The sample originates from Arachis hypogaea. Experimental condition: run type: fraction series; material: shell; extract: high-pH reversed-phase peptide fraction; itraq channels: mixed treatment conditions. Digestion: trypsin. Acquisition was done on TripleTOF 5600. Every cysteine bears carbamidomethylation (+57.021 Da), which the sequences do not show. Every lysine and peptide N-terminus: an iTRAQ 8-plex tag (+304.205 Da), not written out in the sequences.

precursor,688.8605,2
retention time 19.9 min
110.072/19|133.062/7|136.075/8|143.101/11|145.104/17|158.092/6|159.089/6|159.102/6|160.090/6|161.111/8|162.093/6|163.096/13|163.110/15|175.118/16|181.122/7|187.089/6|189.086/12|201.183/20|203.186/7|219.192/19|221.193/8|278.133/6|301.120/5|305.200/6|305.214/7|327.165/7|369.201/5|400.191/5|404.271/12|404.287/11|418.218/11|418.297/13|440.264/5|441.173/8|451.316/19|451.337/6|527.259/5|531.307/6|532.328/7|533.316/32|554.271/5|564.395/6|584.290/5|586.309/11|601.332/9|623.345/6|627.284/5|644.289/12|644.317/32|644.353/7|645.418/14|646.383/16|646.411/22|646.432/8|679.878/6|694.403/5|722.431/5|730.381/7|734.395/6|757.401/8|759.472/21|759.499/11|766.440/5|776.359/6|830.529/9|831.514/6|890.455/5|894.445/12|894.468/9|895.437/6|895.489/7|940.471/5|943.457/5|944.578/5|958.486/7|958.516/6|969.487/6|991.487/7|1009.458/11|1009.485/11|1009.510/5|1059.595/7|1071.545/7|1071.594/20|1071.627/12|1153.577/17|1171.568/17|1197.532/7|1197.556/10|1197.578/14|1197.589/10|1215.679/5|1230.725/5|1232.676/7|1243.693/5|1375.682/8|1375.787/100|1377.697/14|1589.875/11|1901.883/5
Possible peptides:
1. VEIIANDQGN 0.85
Mods: only the fixed ones | Formula: C51[13C]7H97N16[15N]O21 | Bonds covered: 8 of 9 | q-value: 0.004 | Order not shown by the fragments: Q8-G9
Labelled peaks: 133.062: y1 | 301.120: y3-NH3 | 305.214: whole tag | 404.287: b1 | 533.316: b2 | 646.411: b3 | 679.878: p-H2O++ | 759.499: b4 | 830.529: b5 | 944.578: b6 | 1059.595: b7